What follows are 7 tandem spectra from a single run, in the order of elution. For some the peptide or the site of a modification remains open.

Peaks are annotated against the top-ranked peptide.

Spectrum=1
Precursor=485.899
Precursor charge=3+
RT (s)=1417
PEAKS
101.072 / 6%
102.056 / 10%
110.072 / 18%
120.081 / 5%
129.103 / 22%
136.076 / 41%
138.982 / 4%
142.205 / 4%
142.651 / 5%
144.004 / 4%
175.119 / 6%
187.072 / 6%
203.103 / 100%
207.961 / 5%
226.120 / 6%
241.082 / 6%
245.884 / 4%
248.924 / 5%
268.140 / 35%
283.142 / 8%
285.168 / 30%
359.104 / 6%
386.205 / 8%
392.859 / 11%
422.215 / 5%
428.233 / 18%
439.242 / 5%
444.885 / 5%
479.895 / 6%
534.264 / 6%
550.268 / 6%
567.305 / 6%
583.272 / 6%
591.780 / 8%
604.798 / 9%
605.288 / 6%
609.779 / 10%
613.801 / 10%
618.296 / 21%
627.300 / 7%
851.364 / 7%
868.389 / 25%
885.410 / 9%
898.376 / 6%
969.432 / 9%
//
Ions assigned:
101.072  a(1)
102.056  imm(E)
187.072  internal EG
203.103  y(2)
268.140  b(2)-NH3
283.142  internal PGQ
285.168  b(2)
386.205  internal KGEA
422.215  b(4)-NH3
439.242  b(4)
479.895  parent-H2O³⁺
567.305  b(5)
583.272  b(11)-NH3²⁺
591.780  b(11)²⁺
618.296  b(12)-H2O²⁺
627.300  b(12)²⁺
851.364  b(8)-NH3
868.389  b(8)
Interpretation: QRPGQEGDKGEAPS
Reliability: 90%
Modifications: none
Molecular formula: C58H94N20O24
Calculated monoisotopic mass: 1454.6750 Da
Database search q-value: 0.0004
Residues the ladder does not order: Q1-R2, P3-G4, E6-D8, K9-E11, P13-S14

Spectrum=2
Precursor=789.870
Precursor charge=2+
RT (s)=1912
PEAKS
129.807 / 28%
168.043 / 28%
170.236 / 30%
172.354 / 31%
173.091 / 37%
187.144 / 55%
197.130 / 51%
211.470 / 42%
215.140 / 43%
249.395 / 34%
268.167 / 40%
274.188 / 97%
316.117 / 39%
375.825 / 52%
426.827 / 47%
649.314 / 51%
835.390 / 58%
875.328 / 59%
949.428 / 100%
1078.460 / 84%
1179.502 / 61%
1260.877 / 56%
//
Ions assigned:
173.091  internal TA
187.144  a(2)
197.130  b(2)-H2O
215.140  b(2)
268.167  b(3)-H2O
649.314  y(6)
835.390  y(8)
949.428  y(9)
1078.460  y(10)
1179.502  y(11)
Interpretation: ITANTENGENEGTTK
Reliability: 90%
Modifications: none
Molecular formula: C62H103N19O29
Calculated monoisotopic mass: 1577.7169 Da
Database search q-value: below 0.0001
Residues the ladder does not order: I1-T2, A3-N4, G8-E9, N10-K15

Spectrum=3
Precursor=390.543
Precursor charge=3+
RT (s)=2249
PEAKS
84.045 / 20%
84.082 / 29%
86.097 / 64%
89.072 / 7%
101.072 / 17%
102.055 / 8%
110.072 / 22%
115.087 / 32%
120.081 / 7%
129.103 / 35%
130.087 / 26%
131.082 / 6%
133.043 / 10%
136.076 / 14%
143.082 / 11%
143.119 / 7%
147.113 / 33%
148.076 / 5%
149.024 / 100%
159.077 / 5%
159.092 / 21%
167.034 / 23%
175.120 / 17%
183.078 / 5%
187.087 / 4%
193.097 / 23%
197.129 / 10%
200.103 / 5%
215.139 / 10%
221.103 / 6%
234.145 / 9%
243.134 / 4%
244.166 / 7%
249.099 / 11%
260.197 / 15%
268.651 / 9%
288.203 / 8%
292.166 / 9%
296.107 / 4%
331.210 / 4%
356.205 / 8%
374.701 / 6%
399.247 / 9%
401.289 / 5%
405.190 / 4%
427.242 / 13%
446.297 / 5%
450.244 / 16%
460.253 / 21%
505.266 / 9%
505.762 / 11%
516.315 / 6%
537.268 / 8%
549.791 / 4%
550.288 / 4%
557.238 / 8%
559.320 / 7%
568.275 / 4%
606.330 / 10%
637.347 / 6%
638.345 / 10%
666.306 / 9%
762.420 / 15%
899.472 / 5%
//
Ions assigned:
84.045  imm(Q-NH3)
84.082  imm(K-NH3)
86.097  imm(L/I)
101.072  imm(Q)
110.072  imm(H)
115.087  a(2)
129.103  y(1)-H2O
130.087  y(1)-NH3
133.043  imm(C(cam))
143.082  b(2)
147.113  y(1)
215.139  y(4)-NH3²⁺
260.197  y(2)
446.297  y(4)
450.244  y(8)²⁺
505.266  y(9)-H2O²⁺
505.762  y(9)-NH3²⁺
549.791  y(10)²⁺
550.288  y(10)²⁺ 13C
606.330  y(5)
762.420  y(7)
899.472  y(8)
Interpretation: AAQHGVC[Carbamidomethyl]SVLK
Reliability: 99%
Modifications: carbamidomethylation on C7
Molecular formula: C49H84N16O15S
Calculated monoisotopic mass: 1168.6023 Da
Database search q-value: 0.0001
Residues the ladder does not order: G5-V6, S8-V9

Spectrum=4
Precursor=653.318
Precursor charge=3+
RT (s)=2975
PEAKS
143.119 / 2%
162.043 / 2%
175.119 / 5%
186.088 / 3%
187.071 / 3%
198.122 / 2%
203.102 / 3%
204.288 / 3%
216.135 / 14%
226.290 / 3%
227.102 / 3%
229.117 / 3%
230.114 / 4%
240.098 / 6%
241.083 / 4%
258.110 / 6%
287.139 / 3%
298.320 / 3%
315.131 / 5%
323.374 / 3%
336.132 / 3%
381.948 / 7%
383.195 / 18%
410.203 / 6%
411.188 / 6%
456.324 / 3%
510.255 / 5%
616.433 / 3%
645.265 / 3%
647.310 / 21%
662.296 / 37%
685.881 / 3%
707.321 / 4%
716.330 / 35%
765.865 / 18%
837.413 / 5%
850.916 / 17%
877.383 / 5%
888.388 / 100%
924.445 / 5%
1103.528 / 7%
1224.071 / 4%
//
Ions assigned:
175.119  y(1)
187.071  internal EG
198.122  internal SK-H2O
216.135  internal SK
227.102  internal PE
229.117  internal VE
230.114  a(2)
240.098  b(2)-H2O
241.083  b(2)-NH3
258.110  b(2)
287.139  a(3)
315.131  b(3)
410.203  b(4)-H2O
411.188  b(4)-NH3
510.255  b(5)-NH3
645.265  y(5)-NH3
647.310  parent-H2O³⁺
662.296  y(5)
707.321  y(13)-H2O²⁺
716.330  y(13)²⁺
765.865  y(14)²⁺
837.413  b(9)-H2O
850.916  y(16)²⁺
888.388  y(7)
924.445  b(10)-H2O
1103.528  y(9)
Interpretation: QEGLVEGAASKPEPC[Carbamidomethyl]TER
Reliability: 90%
Modifications: carbamidomethylation on C15
Molecular formula: C80H132N24O31S
Calculated monoisotopic mass: 1956.9211 Da
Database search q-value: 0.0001
Residues the ladder does not order: Q1-E2, E6-A9, S10-K11, P12-E13, P14-E17

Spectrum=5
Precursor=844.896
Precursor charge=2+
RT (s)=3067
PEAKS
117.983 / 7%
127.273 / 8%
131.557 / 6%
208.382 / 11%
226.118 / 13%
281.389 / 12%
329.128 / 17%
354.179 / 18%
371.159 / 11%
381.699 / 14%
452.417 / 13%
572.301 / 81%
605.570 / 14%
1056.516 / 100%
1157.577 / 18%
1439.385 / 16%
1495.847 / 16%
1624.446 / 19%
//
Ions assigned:
226.118  internal PQ
329.128  b(3)-H2O
354.179  internal PQQ
572.301  y(5)
1056.516  y(9)
1157.577  y(10)
Interpretation: C[Carbamidomethyl]SVNATPQQMPQAEK
Reliability: 60%

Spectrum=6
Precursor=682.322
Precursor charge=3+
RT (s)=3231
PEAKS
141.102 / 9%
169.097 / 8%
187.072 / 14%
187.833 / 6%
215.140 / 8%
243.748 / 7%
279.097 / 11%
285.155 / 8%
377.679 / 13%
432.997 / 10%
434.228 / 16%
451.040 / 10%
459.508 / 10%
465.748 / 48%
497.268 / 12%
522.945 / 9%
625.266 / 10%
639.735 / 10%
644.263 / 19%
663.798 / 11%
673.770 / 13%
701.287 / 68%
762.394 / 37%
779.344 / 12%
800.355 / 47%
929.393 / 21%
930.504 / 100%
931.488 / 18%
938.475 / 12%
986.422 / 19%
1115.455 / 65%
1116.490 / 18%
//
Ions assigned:
141.102  internal PA-CO
169.097  internal PA
187.072  internal AD
434.228  y(4)
465.748  y(9)²⁺
497.268  internal PASLQ
644.263  b(6)
701.287  b(7)
762.394  y(7)
800.355  b(8)
929.393  b(9)
930.504  y(9)
986.422  b(10)
1115.455  b(11)
Interpretation: RADGEDGVEGEPASLQTADK
Reliability: 90%
Modifications: none
Molecular formula: C82H133N25O36
Calculated monoisotopic mass: 2043.9345 Da
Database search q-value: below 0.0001
Residues the ladder does not order: R1-D6, P12-A13, S14-Q16, T17-K20

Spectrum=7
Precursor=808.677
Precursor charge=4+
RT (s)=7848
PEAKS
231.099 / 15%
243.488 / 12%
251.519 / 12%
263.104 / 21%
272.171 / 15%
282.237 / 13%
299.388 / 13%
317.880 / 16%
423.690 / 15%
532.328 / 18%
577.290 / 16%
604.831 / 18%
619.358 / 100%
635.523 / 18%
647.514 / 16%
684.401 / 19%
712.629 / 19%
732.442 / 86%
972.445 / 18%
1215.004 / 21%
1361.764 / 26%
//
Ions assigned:
231.099  b(2)
272.171  y(2)
532.328  y(4)
619.358  y(5)
732.442  y(6)
1361.764  y(12)
Interpretation: ETETEVLLLEHDVPHQPFSQAVLSFLPR
Reliability: 60%

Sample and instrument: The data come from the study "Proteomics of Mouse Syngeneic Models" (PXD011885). Source organism: Mus musculus. The sample: strain: F9; tumor type: teratocarcinoma; extract: membrane-enriched fraction. Peptides were generated by digestion with trypsin. Mass spectrometer: Q Exactive. Fragmentation method: HCD.